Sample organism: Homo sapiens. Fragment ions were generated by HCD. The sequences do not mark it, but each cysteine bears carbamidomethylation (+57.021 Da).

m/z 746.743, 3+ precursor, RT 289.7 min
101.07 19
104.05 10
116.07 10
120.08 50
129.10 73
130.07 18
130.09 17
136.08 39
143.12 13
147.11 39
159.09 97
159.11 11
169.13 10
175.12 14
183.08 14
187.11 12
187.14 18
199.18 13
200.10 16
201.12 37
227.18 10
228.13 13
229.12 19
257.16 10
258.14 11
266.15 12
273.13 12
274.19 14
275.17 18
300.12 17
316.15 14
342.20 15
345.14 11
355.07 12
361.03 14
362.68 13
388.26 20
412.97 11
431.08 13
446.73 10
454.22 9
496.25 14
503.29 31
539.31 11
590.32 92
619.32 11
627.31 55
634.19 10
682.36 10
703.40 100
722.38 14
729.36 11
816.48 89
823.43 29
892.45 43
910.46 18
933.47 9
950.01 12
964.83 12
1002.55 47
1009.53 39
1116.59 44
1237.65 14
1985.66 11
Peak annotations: y1 +K (147.11), y2 +Q (275.17), y3 +L (388.26), y4 +D (503.29), y5 +S (590.32), y6 +L (703.40), y7 +L (816.48), y8 +W (1002.55), y9 +N (1116.59), b2 +KQ (257.16), b6 (627.31), b7++ +P (362.68), b8 +V (823.43), b9 +S (910.46), b10 +V (1009.53), y1-H2O (129.10), y1-NH3 (130.09), y2-NH3 (258.14), b2-H2O++ (120.08), b9-H2O (892.45), b9-H2O++ (446.73), internal VS-CO (159.11), internal VS (187.11), internal LL-CO (199.18), internal QA (200.10), internal LS (201.12), internal LL (227.18), internal LN (228.13), internal DL (229.12), internal PSD (300.12), internal LSD (316.15), imm(Q) (101.07), imm(W) (159.09)
Ranking: {"KQAPSDPVSVLNWLLSDLQK": "99%"}
Modifications: none
Molecular formula: C101H164N26O31
Calculated mass: 2237.2056 Da
Protein: A-kinase anchor protein 4 (AKAP4, Q5JQC9)
Residues: 101-120
Protein's organism: Homo sapiens
Stretches of unproven order: K1-Q2, A3-D6